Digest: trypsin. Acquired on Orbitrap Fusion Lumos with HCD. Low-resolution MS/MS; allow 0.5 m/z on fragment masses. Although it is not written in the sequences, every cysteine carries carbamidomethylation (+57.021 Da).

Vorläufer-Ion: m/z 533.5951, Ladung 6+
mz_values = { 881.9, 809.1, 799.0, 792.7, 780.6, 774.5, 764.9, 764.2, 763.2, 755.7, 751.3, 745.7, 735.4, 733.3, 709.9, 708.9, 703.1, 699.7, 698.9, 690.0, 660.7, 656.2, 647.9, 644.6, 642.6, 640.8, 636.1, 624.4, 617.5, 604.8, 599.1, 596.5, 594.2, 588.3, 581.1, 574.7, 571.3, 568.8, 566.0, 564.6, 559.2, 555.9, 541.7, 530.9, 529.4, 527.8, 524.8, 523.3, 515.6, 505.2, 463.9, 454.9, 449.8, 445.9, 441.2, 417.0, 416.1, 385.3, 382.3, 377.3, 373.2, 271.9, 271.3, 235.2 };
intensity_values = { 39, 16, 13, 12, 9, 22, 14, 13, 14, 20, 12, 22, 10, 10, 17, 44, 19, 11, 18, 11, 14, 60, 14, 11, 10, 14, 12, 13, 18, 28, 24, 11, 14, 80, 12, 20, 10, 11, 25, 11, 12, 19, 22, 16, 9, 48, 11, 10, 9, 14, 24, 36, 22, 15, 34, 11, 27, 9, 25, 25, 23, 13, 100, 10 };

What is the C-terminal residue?
R = arginine.

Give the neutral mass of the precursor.
Subtract 1.00728 from the m/z and multiply the result by 6: 3195.527 Da.

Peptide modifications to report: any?
No.

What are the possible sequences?
HQHTDGSYFGTGFPHMLFFVHPDLRPR
Probability correct: 99%
Also possible: none close

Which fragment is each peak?
271.3 (y4(2+)), 382.3 (b7(2+)), 463.9 (b8(2+)), 566.0 (b10(2+)), 588.3 (y14(3+)), 656.2 (y5 or y16(3+)), 708.9 (y18(3+)), 763.2 (b7), 881.9 (y14(2+))

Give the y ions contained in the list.
y4, y14 and y18.

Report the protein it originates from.
Casein kinase II subunit beta (kin-10, P28548), residues 150 to 176.

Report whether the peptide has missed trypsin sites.
Zero.